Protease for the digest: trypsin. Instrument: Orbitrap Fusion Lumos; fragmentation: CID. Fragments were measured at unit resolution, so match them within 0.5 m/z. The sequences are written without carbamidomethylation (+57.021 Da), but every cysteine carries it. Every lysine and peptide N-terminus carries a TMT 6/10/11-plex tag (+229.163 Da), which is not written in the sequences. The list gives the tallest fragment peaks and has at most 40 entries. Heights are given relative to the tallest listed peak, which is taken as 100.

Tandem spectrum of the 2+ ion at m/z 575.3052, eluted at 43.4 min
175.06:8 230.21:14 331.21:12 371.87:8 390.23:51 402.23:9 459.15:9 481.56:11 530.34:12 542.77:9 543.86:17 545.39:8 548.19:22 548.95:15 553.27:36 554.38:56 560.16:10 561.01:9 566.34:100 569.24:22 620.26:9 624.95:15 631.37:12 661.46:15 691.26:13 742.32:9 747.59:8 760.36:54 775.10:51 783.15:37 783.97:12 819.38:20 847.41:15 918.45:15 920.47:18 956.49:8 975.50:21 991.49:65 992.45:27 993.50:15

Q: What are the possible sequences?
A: TQATESAGR
Confidence in the match: very high

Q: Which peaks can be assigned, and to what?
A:
175.06,y1
331.21,b1
390.23,y4
459.15,b2
530.34,b3
566.34,precursor-H2O(2+)
620.26,y6
631.37,b4
691.26,y7
742.32,b5-H2O
760.36,b5
819.38,y8
847.41,b6
918.45,b7
975.50,b8